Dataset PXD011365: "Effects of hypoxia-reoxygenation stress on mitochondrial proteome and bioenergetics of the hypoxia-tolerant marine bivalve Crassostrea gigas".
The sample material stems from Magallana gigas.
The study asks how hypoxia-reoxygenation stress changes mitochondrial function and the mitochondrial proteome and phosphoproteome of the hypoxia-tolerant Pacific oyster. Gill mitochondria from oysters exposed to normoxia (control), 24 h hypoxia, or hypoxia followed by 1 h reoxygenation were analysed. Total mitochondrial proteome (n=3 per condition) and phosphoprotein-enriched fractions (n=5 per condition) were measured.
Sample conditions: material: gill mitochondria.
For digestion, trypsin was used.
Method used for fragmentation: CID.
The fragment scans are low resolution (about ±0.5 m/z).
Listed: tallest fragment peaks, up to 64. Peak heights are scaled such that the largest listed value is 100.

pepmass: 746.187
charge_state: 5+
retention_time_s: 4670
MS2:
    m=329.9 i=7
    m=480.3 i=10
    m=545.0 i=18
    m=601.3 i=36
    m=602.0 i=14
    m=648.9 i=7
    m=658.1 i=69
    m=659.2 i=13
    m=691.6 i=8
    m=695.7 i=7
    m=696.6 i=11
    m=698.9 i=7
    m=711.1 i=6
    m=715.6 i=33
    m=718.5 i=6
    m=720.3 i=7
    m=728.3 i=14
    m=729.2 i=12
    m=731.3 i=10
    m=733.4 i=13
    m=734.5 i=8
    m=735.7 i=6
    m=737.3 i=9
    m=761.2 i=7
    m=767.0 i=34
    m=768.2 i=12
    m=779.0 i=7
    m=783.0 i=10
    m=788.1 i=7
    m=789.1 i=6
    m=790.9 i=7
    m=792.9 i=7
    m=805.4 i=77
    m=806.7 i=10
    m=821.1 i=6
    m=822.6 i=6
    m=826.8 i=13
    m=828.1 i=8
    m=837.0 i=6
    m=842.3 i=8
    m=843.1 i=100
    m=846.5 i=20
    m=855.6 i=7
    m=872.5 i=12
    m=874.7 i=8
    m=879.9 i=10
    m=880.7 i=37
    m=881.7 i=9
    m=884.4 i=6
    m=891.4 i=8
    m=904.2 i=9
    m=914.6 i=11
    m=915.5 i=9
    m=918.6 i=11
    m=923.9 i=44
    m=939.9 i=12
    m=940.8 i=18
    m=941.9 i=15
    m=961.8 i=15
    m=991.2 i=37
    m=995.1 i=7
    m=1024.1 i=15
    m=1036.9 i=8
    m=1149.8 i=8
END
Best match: LHGDPAAALLELLDPEQNANFLDHFLDVPIDVSK
Estimated probability: 0.99
Next best: none
Modifications: none; Calculated mass: 3725.8941 Da; Matched intensity: 59%; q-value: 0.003
Peak identities: 843.1 = y22^3; 805.4 = y21^3; 658.1 = b13^2 or y6; 923.9 = y24^3; 991.2 = b27^3; 880.7 = y23^3; 601.3 = b12^2; 767.0 = y20^3; 715.6 = b14^2; 846.5 = b9; 545.0 = b11^2; 1024.1 = b28^3; 733.4 = b8; 872.5 = y8; 480.3 = b10^2; 691.6 = y18^3; 1036.9 = y18^2; 1149.8 = y20^2; 329.9 = y6^2